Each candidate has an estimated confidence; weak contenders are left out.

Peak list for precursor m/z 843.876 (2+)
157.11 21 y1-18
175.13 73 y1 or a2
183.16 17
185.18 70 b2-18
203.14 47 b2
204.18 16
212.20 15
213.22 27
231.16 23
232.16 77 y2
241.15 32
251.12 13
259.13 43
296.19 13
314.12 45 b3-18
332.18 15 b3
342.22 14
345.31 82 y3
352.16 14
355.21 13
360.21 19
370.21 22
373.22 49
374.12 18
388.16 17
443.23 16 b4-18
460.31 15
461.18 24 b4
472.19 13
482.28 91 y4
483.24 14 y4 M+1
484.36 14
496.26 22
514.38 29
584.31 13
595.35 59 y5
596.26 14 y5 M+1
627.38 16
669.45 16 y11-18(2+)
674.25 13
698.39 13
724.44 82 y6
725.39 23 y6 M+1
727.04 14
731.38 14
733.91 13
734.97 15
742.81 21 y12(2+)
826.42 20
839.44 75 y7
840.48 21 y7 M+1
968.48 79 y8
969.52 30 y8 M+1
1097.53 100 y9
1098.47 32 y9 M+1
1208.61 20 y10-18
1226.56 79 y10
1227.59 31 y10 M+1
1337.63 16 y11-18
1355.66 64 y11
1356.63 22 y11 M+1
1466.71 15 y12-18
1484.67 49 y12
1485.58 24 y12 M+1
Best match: TTEEEEEDELHIGR - 99%
Share of listed intensity explained: 71%; Bond coverage: 11 of 13; Protein: Low-density lipoprotein receptor-related protein 8 (Lrp8, Q924X6)

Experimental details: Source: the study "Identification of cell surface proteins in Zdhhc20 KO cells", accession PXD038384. Species sampled: Mus musculus. The sample: material: pancreatic cancer cells; genotype: wild type (parental); extract: cell surface biotinylation enrichment. Protease used: trypsin. Recorded with HCD fragmentation (instrument: Orbitrap Fusion Lumos). Fragment m/z values are accurate only to about 0.5.